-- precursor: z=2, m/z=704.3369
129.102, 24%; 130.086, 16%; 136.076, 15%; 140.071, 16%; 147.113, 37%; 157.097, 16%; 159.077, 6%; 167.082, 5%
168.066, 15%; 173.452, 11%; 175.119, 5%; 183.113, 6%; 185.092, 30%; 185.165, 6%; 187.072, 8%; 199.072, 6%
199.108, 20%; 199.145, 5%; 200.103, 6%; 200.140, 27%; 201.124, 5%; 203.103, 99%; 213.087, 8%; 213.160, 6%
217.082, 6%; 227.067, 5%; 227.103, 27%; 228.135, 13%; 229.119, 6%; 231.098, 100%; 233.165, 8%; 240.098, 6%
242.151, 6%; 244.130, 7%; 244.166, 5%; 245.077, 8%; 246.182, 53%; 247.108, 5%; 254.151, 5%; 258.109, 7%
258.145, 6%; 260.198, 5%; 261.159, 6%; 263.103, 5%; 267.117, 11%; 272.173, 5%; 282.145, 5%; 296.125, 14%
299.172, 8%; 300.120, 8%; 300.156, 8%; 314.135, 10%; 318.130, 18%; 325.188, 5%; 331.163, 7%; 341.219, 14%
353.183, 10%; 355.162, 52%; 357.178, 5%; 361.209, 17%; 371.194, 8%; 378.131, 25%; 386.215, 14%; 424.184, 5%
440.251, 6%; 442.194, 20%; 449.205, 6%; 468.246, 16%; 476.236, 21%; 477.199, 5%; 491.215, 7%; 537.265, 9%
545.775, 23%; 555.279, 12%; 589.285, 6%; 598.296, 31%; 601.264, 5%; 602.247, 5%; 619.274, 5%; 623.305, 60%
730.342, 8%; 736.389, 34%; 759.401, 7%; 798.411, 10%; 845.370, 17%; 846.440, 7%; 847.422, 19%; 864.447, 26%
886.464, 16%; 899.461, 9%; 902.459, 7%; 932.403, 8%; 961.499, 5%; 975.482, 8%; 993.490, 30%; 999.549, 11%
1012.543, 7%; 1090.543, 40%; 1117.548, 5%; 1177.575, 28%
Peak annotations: y(1) 147.113 | y(2) 246.182 | y(3) 361.209 | y(4) 476.236 | y(5) 623.305 | y(6) 736.389 | y(7) 864.447 | y(8) 993.490 | y(9) 1090.543 | y(9)++ 545.775 | y(10) 1177.575 | b(2) 231.098 | b(3) 318.130 | y(1)-H2O 129.102 | y(1)-NH3 130.086 | y(7)-H2O 846.440 | y(7)-NH3 847.422 | y(8)-H2O 975.482 | y(9)-NH3++ 537.265 | b(2)-H2O 213.087 | b(3)-H2O 300.120 | a(2) 203.103 | internal SP-CO 157.097 | internal SP-H2O 167.082 | internal SP 185.092 | internal ES-H2O 199.072 | internal PE-CO 199.108 | internal ES 217.082 | internal PE 227.103 | internal IF-CO 233.165 | internal EQ-H2O 240.098 | internal QI 242.151 | internal EQ 258.109 | internal IF 261.159 | internal FD 263.103 | internal ESP-H2O 296.125 | internal ESP 314.135 | internal EQI-H2O 353.183 | internal PEQ 355.162 | internal EQI 371.194 | internal FDD 378.131 | internal SPEQ 442.194 | internal PEQI 468.246 | internal FDDV 477.199 | internal IFDD 491.215 | internal PEQIFD 730.342
Hits:
1. TESPEQIFDDVK, high
Mods: none
Elemental formula: C61H94N14O24
Mass error: +1.9 ppm
Intensity explained: 68%
Species: Fusobacterium nucleatum
Residues whose order the peaks leave open: T1-E2
Further peaks fit a co-eluting peptide: KLNEISSNIVLTSIPDNPR/3 at m/z 704.06, with y(1) 175.119 | y(2) 272.173 | y(3) 386.215 | y(5) 598.296 | y(7) 798.411 | b(8) 886.464 | y(8) 899.461 | b(9) 999.549 | y(9) 1012.543

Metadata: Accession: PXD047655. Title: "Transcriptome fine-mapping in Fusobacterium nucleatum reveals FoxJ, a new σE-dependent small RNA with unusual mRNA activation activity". The sample under study is from Fusobacterium nucleatum subsp. nucleatum ATCC 23726. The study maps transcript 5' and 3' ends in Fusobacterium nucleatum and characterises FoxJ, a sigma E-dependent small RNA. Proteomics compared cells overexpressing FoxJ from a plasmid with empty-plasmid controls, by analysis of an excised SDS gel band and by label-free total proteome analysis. Sample conditions: strain: ATCC 23726; material: cells; genome: NZ_CP028109.1. Proteins were digested with trypsin. Precursors were fragmented using HCD; instrument: Orbitrap Fusion.